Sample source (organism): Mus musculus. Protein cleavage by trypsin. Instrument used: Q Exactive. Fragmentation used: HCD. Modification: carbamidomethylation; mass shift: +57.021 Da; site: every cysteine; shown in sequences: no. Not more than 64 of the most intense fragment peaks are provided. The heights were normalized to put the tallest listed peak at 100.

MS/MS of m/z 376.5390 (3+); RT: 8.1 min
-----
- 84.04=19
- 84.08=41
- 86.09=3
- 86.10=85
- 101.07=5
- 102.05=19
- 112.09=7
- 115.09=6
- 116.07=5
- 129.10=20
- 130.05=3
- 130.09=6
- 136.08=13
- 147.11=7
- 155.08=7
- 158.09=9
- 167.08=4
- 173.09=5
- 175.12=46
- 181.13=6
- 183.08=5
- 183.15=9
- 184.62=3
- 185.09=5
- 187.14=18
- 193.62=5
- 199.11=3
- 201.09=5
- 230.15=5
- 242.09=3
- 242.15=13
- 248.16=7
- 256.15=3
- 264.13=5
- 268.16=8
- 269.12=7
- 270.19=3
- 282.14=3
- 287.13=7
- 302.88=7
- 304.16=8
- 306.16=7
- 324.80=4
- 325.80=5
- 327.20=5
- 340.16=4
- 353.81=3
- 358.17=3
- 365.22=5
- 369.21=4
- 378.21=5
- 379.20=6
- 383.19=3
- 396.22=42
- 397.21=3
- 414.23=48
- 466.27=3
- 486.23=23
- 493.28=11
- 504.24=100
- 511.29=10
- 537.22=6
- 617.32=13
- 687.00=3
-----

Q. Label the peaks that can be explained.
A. imm E-H2O (84.04), imm K-NH3 (84.08), imm L/I (86.10), imm E (102.05), imm R-NH3 (112.09), y1-NH3 (158.09), internal-PS-H2O (167.08), internal-EA-CO (173.09), y1 (175.12), internal-EA-H2O (183.08), internal-PS (185.09), b4-NH3++ (199.11), internal-EA (201.09), b2 (230.15), b5++ (256.15), internal-PSP-H2O (264.13), internal-PSP (282.14), y2-NH3 (287.13), y2 (304.16), b3 (327.20), y3-NH3 (358.17), internal-TPSP (383.19), b4-H2O (396.22), b4-NH3 (397.21), b4 (414.23), y4-H2O (486.23), b5-H2O (493.28), y4 (504.24), b5 (511.29), y5 (617.32)

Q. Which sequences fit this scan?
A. KTPSPIEAER
Confidence in the match: confident, 99%

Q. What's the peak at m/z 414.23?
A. m/z 414.23 represents b4, namely the first 4 residues (KTPS), charge 1+.

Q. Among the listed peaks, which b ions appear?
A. b2, b3, b4 and b5.

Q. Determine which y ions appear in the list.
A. y1, y2, y4 and y5.

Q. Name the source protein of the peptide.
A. Titin (Ttn, A2ASS6), residues 12868 to 12877.